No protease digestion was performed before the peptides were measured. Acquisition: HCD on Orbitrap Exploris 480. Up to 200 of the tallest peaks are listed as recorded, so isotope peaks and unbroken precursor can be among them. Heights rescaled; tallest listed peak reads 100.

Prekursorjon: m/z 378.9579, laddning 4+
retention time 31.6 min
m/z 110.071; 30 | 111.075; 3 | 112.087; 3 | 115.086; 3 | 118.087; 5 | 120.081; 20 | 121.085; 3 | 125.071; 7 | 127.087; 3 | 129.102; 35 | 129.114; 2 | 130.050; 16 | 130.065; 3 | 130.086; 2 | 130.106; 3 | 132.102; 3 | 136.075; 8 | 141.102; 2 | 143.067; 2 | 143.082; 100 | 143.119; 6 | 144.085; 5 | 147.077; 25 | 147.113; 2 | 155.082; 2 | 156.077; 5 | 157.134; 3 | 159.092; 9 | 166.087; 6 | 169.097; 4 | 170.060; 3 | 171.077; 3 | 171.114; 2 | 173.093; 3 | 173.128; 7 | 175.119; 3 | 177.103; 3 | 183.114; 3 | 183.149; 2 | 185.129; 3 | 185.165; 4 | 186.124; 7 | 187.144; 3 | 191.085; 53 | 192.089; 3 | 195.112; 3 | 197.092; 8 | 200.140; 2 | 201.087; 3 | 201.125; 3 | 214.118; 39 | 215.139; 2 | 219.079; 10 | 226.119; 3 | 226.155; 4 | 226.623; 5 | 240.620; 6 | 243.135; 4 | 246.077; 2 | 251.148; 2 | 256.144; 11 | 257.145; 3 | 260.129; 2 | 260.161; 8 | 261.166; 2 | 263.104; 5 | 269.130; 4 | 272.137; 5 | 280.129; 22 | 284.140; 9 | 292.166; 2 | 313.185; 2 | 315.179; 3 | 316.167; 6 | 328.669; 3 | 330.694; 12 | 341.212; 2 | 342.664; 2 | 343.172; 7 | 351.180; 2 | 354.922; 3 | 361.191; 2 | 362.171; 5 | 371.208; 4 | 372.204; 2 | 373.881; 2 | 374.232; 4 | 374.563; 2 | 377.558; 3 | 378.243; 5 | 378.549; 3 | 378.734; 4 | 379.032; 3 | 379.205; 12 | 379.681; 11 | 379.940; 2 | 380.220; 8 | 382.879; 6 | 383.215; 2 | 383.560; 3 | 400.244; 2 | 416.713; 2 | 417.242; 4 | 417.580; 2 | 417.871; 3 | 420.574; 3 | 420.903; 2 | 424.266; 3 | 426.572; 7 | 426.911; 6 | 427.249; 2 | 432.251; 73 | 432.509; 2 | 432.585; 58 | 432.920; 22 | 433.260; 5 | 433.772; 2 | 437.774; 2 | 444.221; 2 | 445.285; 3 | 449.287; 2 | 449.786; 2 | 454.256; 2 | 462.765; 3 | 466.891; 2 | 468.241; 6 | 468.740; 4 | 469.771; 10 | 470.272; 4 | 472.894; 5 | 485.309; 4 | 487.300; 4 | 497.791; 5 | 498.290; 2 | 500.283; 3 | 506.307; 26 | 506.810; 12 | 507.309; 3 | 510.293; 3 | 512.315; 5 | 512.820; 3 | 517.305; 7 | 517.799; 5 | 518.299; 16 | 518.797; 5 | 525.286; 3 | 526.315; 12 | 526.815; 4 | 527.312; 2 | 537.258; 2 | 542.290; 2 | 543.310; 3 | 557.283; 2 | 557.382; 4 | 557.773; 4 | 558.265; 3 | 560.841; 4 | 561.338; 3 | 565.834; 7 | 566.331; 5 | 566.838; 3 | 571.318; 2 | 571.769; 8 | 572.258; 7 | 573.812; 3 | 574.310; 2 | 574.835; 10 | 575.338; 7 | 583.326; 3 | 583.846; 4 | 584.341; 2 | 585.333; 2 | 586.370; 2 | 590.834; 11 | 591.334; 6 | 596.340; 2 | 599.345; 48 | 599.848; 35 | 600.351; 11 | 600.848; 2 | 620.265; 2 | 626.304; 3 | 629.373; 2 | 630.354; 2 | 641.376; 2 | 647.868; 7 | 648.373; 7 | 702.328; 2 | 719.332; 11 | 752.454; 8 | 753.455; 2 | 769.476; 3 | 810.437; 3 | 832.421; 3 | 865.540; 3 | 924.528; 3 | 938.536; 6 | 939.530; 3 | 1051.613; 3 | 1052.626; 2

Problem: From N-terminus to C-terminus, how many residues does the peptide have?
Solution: 12 amino acid residues.

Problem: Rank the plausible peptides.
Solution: SMPWNKRQPKLQ - very strong, 99%

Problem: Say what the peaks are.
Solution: y1 = 147.077, y2 = 260.161, y4 = 485.309, y6 = 769.476, y7^2+ = 449.287, y8^2+ = 506.307, y9^2+ = 599.345, y10^2+ = 647.868, y10^3+ = 432.251, b2 = 219.079, y1-17 = 130.050, y2-17 = 243.135, y5-17 = 596.340, y8-17^2+ = 497.791, y9-17^2+ = 590.834, a2 = 191.085, internal PWNKRQ = 810.437, imm R-17 = 112.087, imm R = 129.114, imm W = 159.092, a2 isotope = 192.089, y2 isotope = 261.166, y10^3+ isotope = 432.585, y10^3+ 2nd isotope = 432.920, y7^2+ isotope = 449.786, y8-17^2+ isotope = 498.290, y8^2+ isotope = 506.810, y8^2+ 2nd isotope = 507.309, y9-17^2+ isotope = 591.334, y9^2+ isotope = 599.848, y9^2+ 2nd isotope = 600.351, y9^2+ 3rd isotope = 600.848, y10^2+ isotope = 648.373

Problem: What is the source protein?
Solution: RNA cytosine C(5)-methyltransferase NSUN2 (NSUN2, Q08J23, Homo sapiens), residues 432 to 443.

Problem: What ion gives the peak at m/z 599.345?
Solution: You are looking at y9^2+ at m/z 599.345, which corresponds to the last 9 residues (WNKRQPKLQ), charge 2+.

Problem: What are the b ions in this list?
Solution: b2.